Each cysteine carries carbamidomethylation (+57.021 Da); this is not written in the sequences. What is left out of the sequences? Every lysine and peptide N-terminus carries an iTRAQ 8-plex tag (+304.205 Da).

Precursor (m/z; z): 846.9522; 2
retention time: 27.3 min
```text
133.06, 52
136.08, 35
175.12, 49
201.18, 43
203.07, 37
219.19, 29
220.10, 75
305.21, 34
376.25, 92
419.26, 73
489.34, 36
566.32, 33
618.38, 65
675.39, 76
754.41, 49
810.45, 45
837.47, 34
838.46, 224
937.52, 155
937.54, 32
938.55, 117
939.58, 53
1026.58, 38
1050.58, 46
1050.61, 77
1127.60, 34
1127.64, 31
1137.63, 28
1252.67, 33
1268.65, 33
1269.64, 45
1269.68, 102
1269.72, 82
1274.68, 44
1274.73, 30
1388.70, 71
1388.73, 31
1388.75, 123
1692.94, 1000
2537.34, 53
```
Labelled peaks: 175.12 (y1 +R); 1026.58 (y9); 1127.64 (y10 +T); 1274.68 (y11 +F); 419.26 (b1 +N); 566.32 (b2 +F); 754.41 (b4 +TS); 1388.73 (b10-NH3); 838.46 (p-NH3++); 1692.94 (p); 305.21 (cleaved tag)
Best match: NFTSPPNMIVIR [90%]
Formula: C69[13C]7H125N20[15N]O20S
Calculated mass: 1691.9336 Da
Mass error: -25.8 ppm
Intensity explained: 48%
Cleavages seen: 5 of 11
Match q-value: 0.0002
Protein match: protein-synthesizing GTPase (Ahy_A05g025646, A0A445D960)
Protein's organism: Arachis hypogaea
Order not fixed by the main ion series: P5-I11

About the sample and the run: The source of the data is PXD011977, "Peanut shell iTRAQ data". Sample from Arachis hypogaea. Sample details: run type: fraction series; material: shell; extract: high-pH reversed-phase peptide fraction; itraq channels: mixed treatment conditions. The digesting enzyme was trypsin. Mass spectrometer used: TripleTOF 5600.